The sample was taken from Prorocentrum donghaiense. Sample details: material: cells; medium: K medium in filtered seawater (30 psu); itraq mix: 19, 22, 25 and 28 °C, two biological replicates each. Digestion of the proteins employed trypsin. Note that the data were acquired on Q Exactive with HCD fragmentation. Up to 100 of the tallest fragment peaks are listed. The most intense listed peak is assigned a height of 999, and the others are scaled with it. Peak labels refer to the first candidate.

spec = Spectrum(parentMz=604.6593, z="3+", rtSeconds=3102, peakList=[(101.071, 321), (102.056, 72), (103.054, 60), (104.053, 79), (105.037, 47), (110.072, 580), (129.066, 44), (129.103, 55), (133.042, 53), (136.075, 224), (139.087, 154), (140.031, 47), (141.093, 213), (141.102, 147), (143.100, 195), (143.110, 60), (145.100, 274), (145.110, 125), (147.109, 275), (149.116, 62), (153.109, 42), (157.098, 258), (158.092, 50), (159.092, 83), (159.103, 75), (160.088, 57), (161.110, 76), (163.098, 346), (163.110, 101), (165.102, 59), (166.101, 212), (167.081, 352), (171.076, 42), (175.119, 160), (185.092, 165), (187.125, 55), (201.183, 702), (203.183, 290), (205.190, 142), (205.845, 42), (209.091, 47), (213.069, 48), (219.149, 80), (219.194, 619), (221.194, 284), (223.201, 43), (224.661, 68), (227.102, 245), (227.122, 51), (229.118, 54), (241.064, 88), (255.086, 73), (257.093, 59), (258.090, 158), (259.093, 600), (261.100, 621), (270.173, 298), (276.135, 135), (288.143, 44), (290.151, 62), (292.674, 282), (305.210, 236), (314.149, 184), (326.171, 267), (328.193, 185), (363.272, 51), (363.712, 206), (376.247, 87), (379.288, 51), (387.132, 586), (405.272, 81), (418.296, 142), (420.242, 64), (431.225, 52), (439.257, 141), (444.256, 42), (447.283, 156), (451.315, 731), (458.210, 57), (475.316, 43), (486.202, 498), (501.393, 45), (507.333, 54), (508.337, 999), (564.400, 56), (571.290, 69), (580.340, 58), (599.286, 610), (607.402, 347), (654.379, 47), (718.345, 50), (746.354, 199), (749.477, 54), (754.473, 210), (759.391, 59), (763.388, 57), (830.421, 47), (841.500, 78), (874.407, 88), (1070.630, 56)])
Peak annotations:
- 451.315: y(1) +K(itraq8)
- 508.337: y(2) +G
- 607.402: y(3) +V
- 754.473: y(4) +F
- 841.500: y(5) +S
- 258.090: b(2) +C(cam)P
- 387.132: b(3) +E
- 486.202: b(4) +V
- 599.286: b(5) +L
- 746.354: b(6) +F
- 874.407: b(7) +Q
- 133.042: a(1)
- 571.290: a(5)
- 326.171: internal PEV
- 431.225: internal PSFV
- 101.071: immonium Q
- 102.056: immonium E
- 305.210: cleaved tag
Top hit: C(cam)PEVLFQPSFVGK(itraq8) (prob. 99%)
PTMs: carbamidomethylation on C1 and an iTRAQ 8-plex tag on K13
Matched intensity: 32%
Bonds covered: 11 of 12
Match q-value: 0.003
Observed mass: 1810.956 Da
Stretches of unproven order: C1-P2